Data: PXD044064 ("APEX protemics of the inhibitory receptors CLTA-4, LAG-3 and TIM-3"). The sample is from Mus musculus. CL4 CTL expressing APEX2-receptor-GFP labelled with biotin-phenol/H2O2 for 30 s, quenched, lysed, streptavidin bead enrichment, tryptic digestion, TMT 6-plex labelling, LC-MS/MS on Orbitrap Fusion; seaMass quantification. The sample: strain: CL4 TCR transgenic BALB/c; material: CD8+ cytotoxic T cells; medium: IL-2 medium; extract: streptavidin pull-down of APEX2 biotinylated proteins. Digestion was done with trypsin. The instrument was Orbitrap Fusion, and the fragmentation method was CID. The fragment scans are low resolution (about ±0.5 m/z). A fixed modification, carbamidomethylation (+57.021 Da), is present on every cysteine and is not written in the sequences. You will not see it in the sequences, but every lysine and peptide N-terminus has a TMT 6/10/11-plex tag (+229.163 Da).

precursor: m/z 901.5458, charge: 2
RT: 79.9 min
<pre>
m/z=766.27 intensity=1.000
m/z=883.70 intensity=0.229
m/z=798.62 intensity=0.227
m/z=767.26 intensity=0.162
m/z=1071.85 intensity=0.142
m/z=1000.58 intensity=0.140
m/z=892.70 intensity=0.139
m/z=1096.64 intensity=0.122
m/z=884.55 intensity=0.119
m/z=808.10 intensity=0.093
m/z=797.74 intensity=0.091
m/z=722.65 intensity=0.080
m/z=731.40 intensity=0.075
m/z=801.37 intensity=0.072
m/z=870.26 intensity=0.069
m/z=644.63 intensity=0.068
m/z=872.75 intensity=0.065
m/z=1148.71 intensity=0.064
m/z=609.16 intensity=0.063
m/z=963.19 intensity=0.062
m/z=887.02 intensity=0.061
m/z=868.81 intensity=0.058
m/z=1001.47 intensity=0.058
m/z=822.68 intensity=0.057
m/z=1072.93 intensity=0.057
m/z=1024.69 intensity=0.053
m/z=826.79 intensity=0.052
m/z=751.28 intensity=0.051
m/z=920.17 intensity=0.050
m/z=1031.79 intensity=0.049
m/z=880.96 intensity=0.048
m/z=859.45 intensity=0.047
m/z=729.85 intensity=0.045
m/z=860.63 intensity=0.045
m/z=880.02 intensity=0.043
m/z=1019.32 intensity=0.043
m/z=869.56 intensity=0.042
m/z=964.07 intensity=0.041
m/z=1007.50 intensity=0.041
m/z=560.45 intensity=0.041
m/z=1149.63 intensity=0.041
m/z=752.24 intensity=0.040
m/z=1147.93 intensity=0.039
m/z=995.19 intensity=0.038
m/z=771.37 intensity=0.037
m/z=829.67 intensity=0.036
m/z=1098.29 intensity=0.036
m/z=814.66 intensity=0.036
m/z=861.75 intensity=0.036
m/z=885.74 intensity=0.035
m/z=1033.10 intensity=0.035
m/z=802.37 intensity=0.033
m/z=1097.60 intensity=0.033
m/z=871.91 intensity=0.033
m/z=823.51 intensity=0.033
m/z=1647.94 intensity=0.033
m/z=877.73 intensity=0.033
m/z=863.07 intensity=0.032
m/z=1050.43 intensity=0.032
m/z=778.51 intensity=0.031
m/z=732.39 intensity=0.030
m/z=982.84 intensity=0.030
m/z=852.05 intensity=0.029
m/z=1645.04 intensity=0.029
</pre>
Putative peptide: EIKIEISELNR
Match confidence: 0.90
Other candidates: n/a
Formula: C74[13C]8H142N18[15N]2O24; Bond coverage: 3 of 10; From protein: Keratin, type II cytoskeletal 2 epidermal (KRT2, P35908); Protein positions: 391-401; Species: Homo sapiens; Order not fixed by the main ion series: I2-K3, I4-E5, I6-R11
Matched peaks:
<pre>
m/z=766.27 intensity=1.000 annotation=unknown
m/z=883.70 intensity=0.229 annotation=unknown
m/z=798.62 intensity=0.227 annotation=unknown
m/z=767.26 intensity=0.162 annotation=unknown
m/z=1071.85 intensity=0.142 annotation=b5
m/z=1000.58 intensity=0.140 annotation=unknown
m/z=892.70 intensity=0.139 annotation=prec-H2O^2+
m/z=1096.64 intensity=0.122 annotation=unknown
m/z=884.55 intensity=0.119 annotation=unknown
m/z=808.10 intensity=0.093 annotation=unknown
m/z=797.74 intensity=0.091 annotation=unknown
m/z=722.65 intensity=0.080 annotation=y10^2+
m/z=731.40 intensity=0.075 annotation=y6
m/z=801.37 intensity=0.072 annotation=unknown
m/z=870.26 intensity=0.069 annotation=unknown
m/z=644.63 intensity=0.068 annotation=unknown
m/z=872.75 intensity=0.065 annotation=unknown
m/z=1148.71 intensity=0.064 annotation=unknown
m/z=609.16 intensity=0.063 annotation=unknown
m/z=963.19 intensity=0.062 annotation=unknown
m/z=887.02 intensity=0.061 annotation=unknown
m/z=868.81 intensity=0.058 annotation=unknown
m/z=1001.47 intensity=0.058 annotation=unknown
m/z=822.68 intensity=0.057 annotation=unknown
m/z=1072.93 intensity=0.057 annotation=b5 13C
m/z=1024.69 intensity=0.053 annotation=unknown
m/z=826.79 intensity=0.052 annotation=unknown
m/z=751.28 intensity=0.051 annotation=unknown
m/z=920.17 intensity=0.050 annotation=unknown
m/z=1031.79 intensity=0.049 annotation=unknown
m/z=880.96 intensity=0.048 annotation=unknown
m/z=859.45 intensity=0.047 annotation=unknown
m/z=729.85 intensity=0.045 annotation=unknown
m/z=860.63 intensity=0.045 annotation=unknown
m/z=880.02 intensity=0.043 annotation=unknown
m/z=1019.32 intensity=0.043 annotation=unknown
m/z=869.56 intensity=0.042 annotation=unknown
m/z=964.07 intensity=0.041 annotation=unknown
m/z=1007.50 intensity=0.041 annotation=unknown
m/z=560.45 intensity=0.041 annotation=unknown
m/z=1149.63 intensity=0.041 annotation=unknown
m/z=752.24 intensity=0.040 annotation=unknown
m/z=1147.93 intensity=0.039 annotation=unknown
m/z=995.19 intensity=0.038 annotation=unknown
m/z=771.37 intensity=0.037 annotation=unknown
m/z=829.67 intensity=0.036 annotation=b3
m/z=1098.29 intensity=0.036 annotation=unknown
m/z=814.66 intensity=0.036 annotation=unknown
m/z=861.75 intensity=0.036 annotation=unknown
m/z=885.74 intensity=0.035 annotation=unknown
m/z=1033.10 intensity=0.035 annotation=unknown
m/z=802.37 intensity=0.033 annotation=unknown
m/z=1097.60 intensity=0.033 annotation=unknown
m/z=871.91 intensity=0.033 annotation=unknown
m/z=823.51 intensity=0.033 annotation=unknown
m/z=1647.94 intensity=0.033 annotation=unknown
m/z=877.73 intensity=0.033 annotation=unknown
m/z=863.07 intensity=0.032 annotation=unknown
m/z=1050.43 intensity=0.032 annotation=unknown
m/z=778.51 intensity=0.031 annotation=unknown
m/z=732.39 intensity=0.030 annotation=y6 13C
m/z=982.84 intensity=0.030 annotation=unknown
m/z=852.05 intensity=0.029 annotation=unknown
m/z=1645.04 intensity=0.029 annotation=unknown
</pre>